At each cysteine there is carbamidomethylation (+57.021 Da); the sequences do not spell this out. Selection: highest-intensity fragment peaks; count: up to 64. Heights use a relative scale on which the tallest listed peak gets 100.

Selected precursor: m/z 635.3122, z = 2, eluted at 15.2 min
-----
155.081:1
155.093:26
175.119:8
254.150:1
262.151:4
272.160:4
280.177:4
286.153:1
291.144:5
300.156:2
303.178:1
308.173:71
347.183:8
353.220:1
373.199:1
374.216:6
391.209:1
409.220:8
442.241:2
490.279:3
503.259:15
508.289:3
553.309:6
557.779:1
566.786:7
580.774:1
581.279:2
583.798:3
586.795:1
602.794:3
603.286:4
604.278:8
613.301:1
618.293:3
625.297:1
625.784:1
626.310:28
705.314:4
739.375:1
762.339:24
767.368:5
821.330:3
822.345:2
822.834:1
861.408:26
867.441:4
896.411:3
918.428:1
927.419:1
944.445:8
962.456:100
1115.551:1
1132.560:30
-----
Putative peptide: (ac)-HKTVGSDEAQR, 0.60; or HK(ac)TVGSDEAQR, 0.35
From protein: Succinate dehydrogenase assembly factor 3, mitochondrial (SDHAF3, Q9NRP4) | Taxon: Homo sapiens | Measured neutral mass: 1268.610 Da
Peak identities (first sequence):
- y1+, 175.12
- y2+, 303.18
- y3+, 374.22
- y4+, 503.26
- y6+, 705.31
- y7+, 762.34
- y8+, 861.41
- y9+, 962.46
- b2+, 308.17
- b3+, 409.22
- b4+, 508.29
- b7+, 767.37
- b8+, 896.41
- y2-NH3+, 286.15
- y9-H2O+, 944.45
- b2-NH3+, 291.14
- b3-H2O+, 391.21
- b4-H2O+, 490.28
- a2+, 280.18
- a7+, 739.38
- parent-H2O++, 626.31

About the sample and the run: The origin of the sample is Homo sapiens. Experimental condition: run type: fraction series; strain: Jurkat; material: cell lysate; extract: ubiquitinated peptides (COFRADIC enrichment); method: Q Exactive. The digest was prepared with trypsin. Fragmented by HCD.